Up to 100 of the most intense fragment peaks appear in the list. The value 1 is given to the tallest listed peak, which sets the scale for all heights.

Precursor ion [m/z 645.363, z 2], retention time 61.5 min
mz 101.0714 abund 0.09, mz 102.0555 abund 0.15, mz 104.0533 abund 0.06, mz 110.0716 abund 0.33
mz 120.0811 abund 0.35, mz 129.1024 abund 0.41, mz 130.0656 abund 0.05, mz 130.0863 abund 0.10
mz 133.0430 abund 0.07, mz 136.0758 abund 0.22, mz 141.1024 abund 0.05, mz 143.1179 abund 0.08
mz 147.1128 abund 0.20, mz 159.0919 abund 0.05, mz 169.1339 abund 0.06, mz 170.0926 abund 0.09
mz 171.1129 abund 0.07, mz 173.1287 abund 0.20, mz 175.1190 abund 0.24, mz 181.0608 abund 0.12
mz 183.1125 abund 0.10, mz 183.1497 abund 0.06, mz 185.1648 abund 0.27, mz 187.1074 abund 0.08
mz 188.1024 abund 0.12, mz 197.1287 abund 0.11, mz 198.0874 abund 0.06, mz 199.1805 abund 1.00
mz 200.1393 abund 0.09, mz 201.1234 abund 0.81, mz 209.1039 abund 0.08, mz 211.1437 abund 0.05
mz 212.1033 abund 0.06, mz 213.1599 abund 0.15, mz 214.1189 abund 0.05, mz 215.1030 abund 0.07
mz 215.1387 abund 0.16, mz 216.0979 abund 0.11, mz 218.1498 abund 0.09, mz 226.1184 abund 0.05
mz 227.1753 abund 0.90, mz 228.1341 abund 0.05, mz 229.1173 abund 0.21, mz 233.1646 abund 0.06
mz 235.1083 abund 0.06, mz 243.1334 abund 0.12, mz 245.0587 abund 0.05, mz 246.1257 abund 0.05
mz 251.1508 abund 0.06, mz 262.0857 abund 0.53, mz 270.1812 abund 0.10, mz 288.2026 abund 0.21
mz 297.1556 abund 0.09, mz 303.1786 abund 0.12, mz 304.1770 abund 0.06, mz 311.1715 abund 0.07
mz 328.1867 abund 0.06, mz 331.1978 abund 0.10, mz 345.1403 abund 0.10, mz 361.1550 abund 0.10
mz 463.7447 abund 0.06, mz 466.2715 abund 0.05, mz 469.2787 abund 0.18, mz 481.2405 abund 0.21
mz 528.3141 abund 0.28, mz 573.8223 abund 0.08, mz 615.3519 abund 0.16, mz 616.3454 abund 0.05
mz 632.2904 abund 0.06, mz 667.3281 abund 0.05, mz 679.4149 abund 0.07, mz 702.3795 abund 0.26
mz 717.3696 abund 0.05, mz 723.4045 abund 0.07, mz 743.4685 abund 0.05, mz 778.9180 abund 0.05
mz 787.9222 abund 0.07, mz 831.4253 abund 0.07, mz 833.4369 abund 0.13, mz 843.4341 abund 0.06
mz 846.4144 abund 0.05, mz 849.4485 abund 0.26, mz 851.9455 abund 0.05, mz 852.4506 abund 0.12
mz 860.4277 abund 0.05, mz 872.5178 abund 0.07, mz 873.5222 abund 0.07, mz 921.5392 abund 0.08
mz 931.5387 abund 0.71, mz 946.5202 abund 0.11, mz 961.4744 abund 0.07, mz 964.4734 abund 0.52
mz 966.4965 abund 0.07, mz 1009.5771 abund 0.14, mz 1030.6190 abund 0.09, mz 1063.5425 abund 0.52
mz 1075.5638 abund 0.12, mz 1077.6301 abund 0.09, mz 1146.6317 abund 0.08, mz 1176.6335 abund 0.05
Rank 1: ILVDFSSPNVAK, 90%
Chemical formula: C59H96N14O18 | Theoretical neutral mass: 1288.7027 Da | Share of listed intensity explained: 41% | Neutral mass: 1288.711 Da
Peak annotations:
120.0811: imm F
129.1024: y1-H2O
130.0863: y1-NH3
147.1128: y1
199.1805: a2
200.1393: y2-H2O
201.1234: y2-NH3
218.1498: y2
227.1753: b2
311.1715: PNV internal
328.1867: LVD internal
528.3141: y5
615.3519: y6
702.3795: y7
849.4485: y8
964.4734: y9
1063.5425: y10
1176.6335: y11

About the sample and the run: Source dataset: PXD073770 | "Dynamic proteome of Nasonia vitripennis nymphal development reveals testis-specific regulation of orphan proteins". organism=Nasonia vitripennis. Peptides were produced with trypsin as the protease. Instrument used: Q Exactive HF.